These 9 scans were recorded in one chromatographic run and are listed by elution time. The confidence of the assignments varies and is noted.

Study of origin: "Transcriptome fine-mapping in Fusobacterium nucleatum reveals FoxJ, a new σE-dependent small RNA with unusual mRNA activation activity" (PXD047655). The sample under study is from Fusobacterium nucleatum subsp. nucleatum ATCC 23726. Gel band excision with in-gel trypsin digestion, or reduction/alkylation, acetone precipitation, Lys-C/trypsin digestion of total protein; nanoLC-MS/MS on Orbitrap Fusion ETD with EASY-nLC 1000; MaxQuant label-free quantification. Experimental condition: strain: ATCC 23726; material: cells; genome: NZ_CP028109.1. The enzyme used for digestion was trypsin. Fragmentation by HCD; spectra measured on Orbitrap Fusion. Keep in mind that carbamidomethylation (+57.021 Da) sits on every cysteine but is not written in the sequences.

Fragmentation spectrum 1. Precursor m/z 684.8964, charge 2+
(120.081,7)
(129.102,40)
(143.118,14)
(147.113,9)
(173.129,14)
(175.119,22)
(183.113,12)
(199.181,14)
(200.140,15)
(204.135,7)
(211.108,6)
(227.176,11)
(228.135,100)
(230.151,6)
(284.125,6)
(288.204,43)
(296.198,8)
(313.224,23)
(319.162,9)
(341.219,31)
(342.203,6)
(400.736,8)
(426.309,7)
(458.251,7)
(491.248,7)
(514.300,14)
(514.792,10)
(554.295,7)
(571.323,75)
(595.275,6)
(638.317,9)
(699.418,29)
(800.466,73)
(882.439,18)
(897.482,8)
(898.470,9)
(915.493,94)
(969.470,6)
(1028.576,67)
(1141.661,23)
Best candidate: GGILLDTKGPEIR
How sure: 0.50
Lower-ranked matches: GGLLLDTKGPEIR (prob. 0.50)
Explained peaks for the first candidate: 175.119: y(1)+, 199.181: int IL-CO, 200.140: a(3)+, 227.176: int IL, 228.135: b(3)+, 230.151: int TK, 284.125: int GPE, 288.204: y(2)+, 313.224: a(4)+, 341.219: b(4)+, 342.203: int LLD, 400.736: y(7)++, 458.251: y(8)++, 514.300: y(4)+, 514.792: y(9)++, 554.295: y(5)-NH3+, 571.323: y(5)+, 699.418: y(6)+, 800.466: y(7)+, 897.482: y(8)-H2O+, 898.470: y(8)-NH3+, 915.493: y(8)+, 1028.576: y(9)+, 1141.661: y(10)+
Likely co-fragmented peptide: LNSSSPFFNTEK, charge 2, m/z 685.83; its peaks: 147.113: y(1)+, 491.248: y(4)+, 638.317: y(5)+, 882.439: y(7)+, 969.470: y(8)+

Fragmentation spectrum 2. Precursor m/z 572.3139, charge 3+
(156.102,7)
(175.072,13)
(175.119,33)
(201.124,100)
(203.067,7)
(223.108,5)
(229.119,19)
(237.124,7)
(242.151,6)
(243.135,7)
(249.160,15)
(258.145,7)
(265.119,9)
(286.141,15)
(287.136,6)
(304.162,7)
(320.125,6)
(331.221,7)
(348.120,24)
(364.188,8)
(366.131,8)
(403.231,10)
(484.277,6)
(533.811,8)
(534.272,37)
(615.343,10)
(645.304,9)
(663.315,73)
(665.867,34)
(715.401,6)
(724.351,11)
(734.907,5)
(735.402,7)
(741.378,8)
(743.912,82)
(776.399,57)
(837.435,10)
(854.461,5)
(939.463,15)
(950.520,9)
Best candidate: DIGVTYVILGHSERR
How sure: 0.99
Monoisotopic mass: 1713.9162 Da | Precursor mass error: +2.1 ppm | Bond coverage: 10 of 14
Explained peaks: 175.119: y(1)+, 201.124: a(2)+, 229.119: b(2)+, 237.124: int TY-CO, 258.145: a(3)+, 265.119: int TY, 286.141: b(3)+, 331.221: y(2)+, 364.188: int VTY, 484.277: y(8)++, 533.811: y(9)++, 615.343: y(10)++, 665.867: y(11)++, 715.401: y(12)++, 724.351: y(6)-NH3+, 734.907: y(13)-H2O++, 735.402: y(13)-NH3++, 741.378: y(6)+, 743.912: y(13)++, 837.435: y(7)-NH3+, 854.461: y(7)+, 950.520: y(8)-NH3+
Likely co-fragmented peptide: DSYLEMVER, charge 2, m/z 571.26; its peaks: 203.067: b(2)+, 304.162: y(2)+, 366.131: b(3)+, 403.231: y(3)+, 534.272: y(4)+, 663.315: y(5)+, 776.399: y(6)+, 939.463: y(7)+

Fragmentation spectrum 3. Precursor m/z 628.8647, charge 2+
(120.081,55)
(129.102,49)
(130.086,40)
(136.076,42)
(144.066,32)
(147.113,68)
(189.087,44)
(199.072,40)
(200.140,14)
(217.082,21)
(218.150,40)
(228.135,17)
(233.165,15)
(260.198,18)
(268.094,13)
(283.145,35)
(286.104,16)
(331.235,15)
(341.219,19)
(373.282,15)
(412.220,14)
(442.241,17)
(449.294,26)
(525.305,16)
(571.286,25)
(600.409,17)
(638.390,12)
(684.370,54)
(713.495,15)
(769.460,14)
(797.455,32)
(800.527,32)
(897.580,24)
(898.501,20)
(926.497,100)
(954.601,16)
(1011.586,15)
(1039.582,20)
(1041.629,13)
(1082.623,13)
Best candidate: GRLDELIELAK
How sure: 0.99
Monoisotopic mass: 1255.7136 Da | Precursor mass error: +1.0 ppm | Bond coverage: 7 of 10
Explained peaks: 129.102: y(1)-H2O+, 130.086: y(1)-NH3+, 147.113: y(1)+, 200.140: y(2)-H2O+, 218.150: y(2)+, 331.235: y(3)+, 442.241: b(4)+, 571.286: b(5)+, 684.370: b(6)+, 769.460: a(7)+, 797.455: b(7)+, 898.501: a(8)+, 926.497: b(8)+, 1011.586: a(9)+, 1039.582: b(9)+
Likely co-fragmented peptide: DTSGPSLNILIK, charge 2, m/z 629.36; its peaks: 217.082: b(2)+, 260.198: y(2)+, 373.282: y(3)+, 600.409: y(5)+, 713.495: y(6)+, 800.527: y(7)+, 897.580: y(8)+, 954.601: y(9)+, 1041.629: y(10)+

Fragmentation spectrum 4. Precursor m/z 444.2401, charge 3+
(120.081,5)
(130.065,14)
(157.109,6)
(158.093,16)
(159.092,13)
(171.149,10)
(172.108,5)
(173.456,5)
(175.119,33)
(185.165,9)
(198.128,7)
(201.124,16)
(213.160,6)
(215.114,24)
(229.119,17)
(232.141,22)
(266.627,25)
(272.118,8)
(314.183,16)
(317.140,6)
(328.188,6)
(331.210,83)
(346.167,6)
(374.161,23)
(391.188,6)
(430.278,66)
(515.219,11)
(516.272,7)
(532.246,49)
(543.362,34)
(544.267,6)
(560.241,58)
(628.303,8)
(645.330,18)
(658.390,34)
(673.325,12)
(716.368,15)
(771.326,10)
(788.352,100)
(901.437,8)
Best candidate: RCGWLDLVVGR
How sure: 0.99
Monoisotopic mass: 1329.6976 Da | Precursor mass error: +0.7 ppm | Bond coverage: 9 of 10
Explained peaks: 157.109: y(1)-H2O+, 158.093: y(1)-NH3+, 159.092: immonium W, 175.119: y(1)+, 185.165: int LV-CO, 201.124: int LD-CO, 213.160: int LV, 215.114: y(2)-NH3+, 229.119: int LD, 232.141: y(2)+, 314.183: y(3)-NH3+, 317.140: b(2)+, 328.188: int DLV, 331.210: y(3)+, 346.167: a(3)+, 374.161: b(3)+, 430.278: y(4)+, 532.246: a(4)+, 543.362: y(5)+, 560.241: b(4)+, 645.330: a(5)+, 658.390: y(6)+, 673.325: b(5)+, 771.326: b(6)-NH3+, 788.352: b(6)+, 901.437: b(7)+

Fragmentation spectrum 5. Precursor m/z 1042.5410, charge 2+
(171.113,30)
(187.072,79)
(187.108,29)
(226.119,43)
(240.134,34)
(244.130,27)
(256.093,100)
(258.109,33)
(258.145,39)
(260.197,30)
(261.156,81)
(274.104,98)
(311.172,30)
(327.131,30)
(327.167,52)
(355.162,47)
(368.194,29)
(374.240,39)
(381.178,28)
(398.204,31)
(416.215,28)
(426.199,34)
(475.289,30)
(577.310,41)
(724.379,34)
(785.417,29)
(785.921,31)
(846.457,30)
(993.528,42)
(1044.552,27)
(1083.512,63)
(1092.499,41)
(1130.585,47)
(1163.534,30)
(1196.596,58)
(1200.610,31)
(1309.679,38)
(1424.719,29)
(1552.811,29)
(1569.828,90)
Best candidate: GESVAAPTAGLHFTEELLNK
How sure: 0.90
Monoisotopic mass: 2083.0586 Da | Precursor mass error: +4.3 ppm | Bond coverage: 8 of 19
Explained peaks: 171.113: int VA, 187.072: b(2)+, 187.108: int SV, 240.134: int AAP, 244.130: y(2)-NH3+, 256.093: b(3)-H2O+, 258.145: int SVA, 261.156: y(2)+, 274.104: b(3)+, 327.167: int PTAG, 355.162: b(4)-H2O+, 374.240: y(3)+, 426.199: b(5)-H2O+, 577.310: int PTAGLH, 785.417: y(14)++, 785.921: y(14)++ isotope, 846.457: y(7)+, 993.528: y(8)+, 1130.585: y(9)+, 1552.811: y(14)-NH3+, 1569.828: y(14)+

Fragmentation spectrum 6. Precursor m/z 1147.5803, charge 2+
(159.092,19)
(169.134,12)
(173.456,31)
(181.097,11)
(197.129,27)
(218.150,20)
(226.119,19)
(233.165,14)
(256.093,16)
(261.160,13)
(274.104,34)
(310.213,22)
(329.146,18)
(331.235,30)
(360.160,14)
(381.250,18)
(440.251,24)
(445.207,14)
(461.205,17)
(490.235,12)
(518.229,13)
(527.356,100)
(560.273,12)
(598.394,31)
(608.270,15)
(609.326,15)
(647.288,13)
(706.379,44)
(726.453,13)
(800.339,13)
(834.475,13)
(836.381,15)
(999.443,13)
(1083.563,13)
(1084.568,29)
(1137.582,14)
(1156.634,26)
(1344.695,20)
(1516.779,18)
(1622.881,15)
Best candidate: GTDMLFITAGMGGGTGTGAAPVIAK
How sure: 0.90
Monoisotopic mass: 2293.1446 Da | Precursor mass error: +0.6 ppm | Bond coverage: 10 of 24
Explained peaks: 169.134: int PV-CO, 197.129: int PV, 218.150: y(2)+, 233.165: int LF-CO, 256.093: b(3)-H2O+, 261.160: int LF, 274.104: b(3)+, 310.213: int PVI, 331.235: y(3)+, 360.160: int DML, 381.250: int APVI, 461.205: int TDML, 490.235: a(5)+, 518.229: b(5)+, 527.356: y(5)+, 598.394: y(6)+, 647.288: b(6)-H2O+, 726.453: y(8)+, 1156.634: y(14)+, 1344.695: y(16)+, 1516.779: y(18)+

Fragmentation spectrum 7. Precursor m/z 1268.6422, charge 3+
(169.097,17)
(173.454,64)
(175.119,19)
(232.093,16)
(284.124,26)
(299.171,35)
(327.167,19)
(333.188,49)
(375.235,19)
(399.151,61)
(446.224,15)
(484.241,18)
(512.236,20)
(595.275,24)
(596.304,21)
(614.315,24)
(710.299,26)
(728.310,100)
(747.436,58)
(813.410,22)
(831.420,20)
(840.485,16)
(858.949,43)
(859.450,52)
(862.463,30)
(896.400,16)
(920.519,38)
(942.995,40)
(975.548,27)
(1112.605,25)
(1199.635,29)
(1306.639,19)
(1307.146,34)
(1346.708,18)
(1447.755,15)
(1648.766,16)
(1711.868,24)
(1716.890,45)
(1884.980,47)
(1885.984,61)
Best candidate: SGSITSVQAVYVPADDLTDPAPATTFSHLDATTVLSR
How sure: 0.90
Monoisotopic mass: 3802.8901 Da | Precursor mass error: +3.8 ppm | Bond coverage: 15 of 36
Explained peaks: 169.097: int PA, 175.119: y(1)+, 232.093: b(3)+, 284.124: int PAD, 299.171: int VQA, 327.167: b(4)-H2O+, 375.235: y(3)+, 399.151: int PADD, 446.224: b(5)+, 512.236: int PADDL, 614.315: b(7)-H2O+, 747.436: y(7)+, 813.410: b(9)-H2O+, 831.420: b(9)+, 858.949: y(16)++, 859.450: y(16)++ isotope, 862.463: y(8)+, 942.995: y(18)++, 975.548: y(9)+, 1112.605: y(10)+, 1199.635: y(11)+, 1306.639: y(25)++, 1307.146: y(25)++ isotope, 1346.708: y(12)+, 1447.755: y(13)+, 1716.890: y(16)+, 1884.980: y(18)+, 1885.984: y(18)+ isotope

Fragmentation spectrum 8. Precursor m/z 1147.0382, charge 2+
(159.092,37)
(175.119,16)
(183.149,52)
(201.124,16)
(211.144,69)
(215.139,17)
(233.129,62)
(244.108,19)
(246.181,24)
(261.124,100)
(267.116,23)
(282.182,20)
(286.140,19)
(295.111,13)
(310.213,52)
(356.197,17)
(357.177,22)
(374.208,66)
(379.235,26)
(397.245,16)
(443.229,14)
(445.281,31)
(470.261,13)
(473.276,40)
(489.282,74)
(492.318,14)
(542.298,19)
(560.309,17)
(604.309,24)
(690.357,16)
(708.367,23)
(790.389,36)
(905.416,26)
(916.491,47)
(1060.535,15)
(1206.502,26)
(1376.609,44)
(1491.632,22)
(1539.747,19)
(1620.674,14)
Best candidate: YPIVSIEDGLGEDDWDGWVK
How sure: 0.99
Monoisotopic mass: 2292.0586 Da | Precursor mass error: +1.4 ppm | Bond coverage: 13 of 19
Explained peaks: 159.092: immonium W, 183.149: int PI-CO, 201.124: int SI, 211.144: int PI, 233.129: a(2)+, 244.108: int GW, 246.181: y(2)+, 261.124: b(2)+, 286.140: int DGL, 310.213: int PIV, 356.197: b(3)-H2O+, 357.177: int GLGE, 374.208: b(3)+, 397.245: int PIVS, 445.281: a(4)+, 473.276: b(4)+, 489.282: y(4)+, 542.298: b(5)-H2O+, 560.309: b(5)+, 604.309: y(5)+, 790.389: y(6)+, 905.416: y(7)+, 1206.502: y(10)+, 1376.609: y(12)+, 1491.632: y(13)+, 1620.674: y(14)+

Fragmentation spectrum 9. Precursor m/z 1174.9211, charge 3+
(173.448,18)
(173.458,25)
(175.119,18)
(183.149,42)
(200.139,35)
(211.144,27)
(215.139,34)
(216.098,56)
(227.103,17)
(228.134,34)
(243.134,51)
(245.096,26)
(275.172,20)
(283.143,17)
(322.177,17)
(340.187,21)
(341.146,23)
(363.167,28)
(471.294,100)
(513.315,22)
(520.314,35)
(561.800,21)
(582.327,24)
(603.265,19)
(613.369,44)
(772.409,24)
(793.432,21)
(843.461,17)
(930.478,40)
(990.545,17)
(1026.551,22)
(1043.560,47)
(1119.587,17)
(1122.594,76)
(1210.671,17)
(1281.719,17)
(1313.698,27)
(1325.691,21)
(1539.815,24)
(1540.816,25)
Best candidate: ELPLPM(+15.99)MNILNGGAHADSAVDLQEFMIQPVGAK
How sure: 0.30
Lower-ranked matches: ELPLPMM(+15.99)NILNGGAHADSAVDLQEFMIQPVGAK (prob. 0.30)
Explained peaks for the first candidate: 200.139: y(2)-H2O+, 215.139: a(2)+, 228.134: int VGA, 243.134: b(2)+, 275.172: y(3)+, 322.177: b(3)-H2O+, 340.187: b(3)+, 471.294: y(5)+, 582.327: y(6)-NH3+, 603.265: int PM(+15.99)MNI, 990.545: y(9)+, 1119.587: y(10)+